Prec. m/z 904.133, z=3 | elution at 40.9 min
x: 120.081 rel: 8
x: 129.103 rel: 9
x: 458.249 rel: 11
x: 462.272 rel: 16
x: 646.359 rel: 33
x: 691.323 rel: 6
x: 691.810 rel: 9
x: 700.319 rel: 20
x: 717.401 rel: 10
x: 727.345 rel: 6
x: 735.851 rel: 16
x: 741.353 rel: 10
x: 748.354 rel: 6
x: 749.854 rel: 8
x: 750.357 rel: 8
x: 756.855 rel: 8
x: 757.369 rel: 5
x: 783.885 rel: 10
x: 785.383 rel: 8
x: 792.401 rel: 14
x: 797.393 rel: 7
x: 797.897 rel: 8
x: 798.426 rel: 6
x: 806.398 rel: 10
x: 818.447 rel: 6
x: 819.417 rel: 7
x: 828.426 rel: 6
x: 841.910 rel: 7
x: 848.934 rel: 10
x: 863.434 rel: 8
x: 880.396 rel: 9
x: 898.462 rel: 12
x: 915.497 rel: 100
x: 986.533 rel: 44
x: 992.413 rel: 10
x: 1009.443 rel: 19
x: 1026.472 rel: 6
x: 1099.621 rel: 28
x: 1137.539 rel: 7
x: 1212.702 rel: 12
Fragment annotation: y4 = 462.272, y6 = 646.359, y7 = 717.401, y8 = 818.447, y9 = 915.497, y9++ = 458.249, y10 = 986.533, y11 = 1099.621, y12 = 1212.702, b7 = 880.396, b8 = 1009.443, b9 = 1137.539, b11++ = 700.319, b12++ = 749.854, b13++ = 806.398, b15++ = 898.462, y1-H2O = 129.103, b8-NH3 = 992.413, b11-H2O++ = 691.323, b11-NH3++ = 691.810, b13-H2O++ = 797.393, imm(F) = 120.081, b12++ iso1 = 750.357, b13-H2O++ iso1 = 797.897
Shortlist:
1. QDFDRAFEKFDVLLAPTAPSPAFK	90%
Mods: none | Chemical formula: C127H188N30O36 | Calculated monoisotopic mass: 2709.3803 Da | Bonds covered: 12 of 23 | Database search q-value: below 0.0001 | Stretches of unproven order: Q1-F7, F10-D11, P19-S20, P21-K24

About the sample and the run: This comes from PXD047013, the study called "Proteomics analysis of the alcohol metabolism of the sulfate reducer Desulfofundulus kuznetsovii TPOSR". The origin of the sample is Desulfofundulus sp. TPOSR. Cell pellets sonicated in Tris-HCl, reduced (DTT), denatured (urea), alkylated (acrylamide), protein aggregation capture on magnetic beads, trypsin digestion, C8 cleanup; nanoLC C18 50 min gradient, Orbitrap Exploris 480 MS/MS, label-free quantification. The sample: strain: TPOSR (DSM 110707); genome: GCF_011393055.1; material: cells; treatment: lactate (20 mM) as electron donor; time: mid-exponential phase. Digestion: trypsin. MS instrument: Orbitrap Exploris 480 | fragmentation: HCD.